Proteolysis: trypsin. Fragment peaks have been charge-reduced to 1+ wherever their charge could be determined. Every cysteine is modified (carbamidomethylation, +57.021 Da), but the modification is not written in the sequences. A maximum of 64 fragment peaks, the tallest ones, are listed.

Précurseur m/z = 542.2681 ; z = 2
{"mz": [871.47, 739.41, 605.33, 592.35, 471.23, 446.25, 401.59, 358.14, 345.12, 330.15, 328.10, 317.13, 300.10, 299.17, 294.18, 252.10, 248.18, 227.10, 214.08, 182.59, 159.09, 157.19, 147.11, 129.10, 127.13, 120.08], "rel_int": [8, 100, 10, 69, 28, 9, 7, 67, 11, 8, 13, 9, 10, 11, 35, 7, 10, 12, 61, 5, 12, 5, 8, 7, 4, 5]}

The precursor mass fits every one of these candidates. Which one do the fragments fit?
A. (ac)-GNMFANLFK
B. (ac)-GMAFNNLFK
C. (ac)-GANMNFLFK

Which one? A, (ac)-GNMFANLFK. Ion matches (b and y): 6 for A, 2 for B and 2 for C.

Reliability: very strong
Labelled peaks:
120.08  imm(F)
129.10  y1-18
147.11  y1
214.08  b2
294.18  y2
299.17  int(ANL)
317.13  a3
328.10  b3-17
345.12  b3
592.35  y5
739.41  y6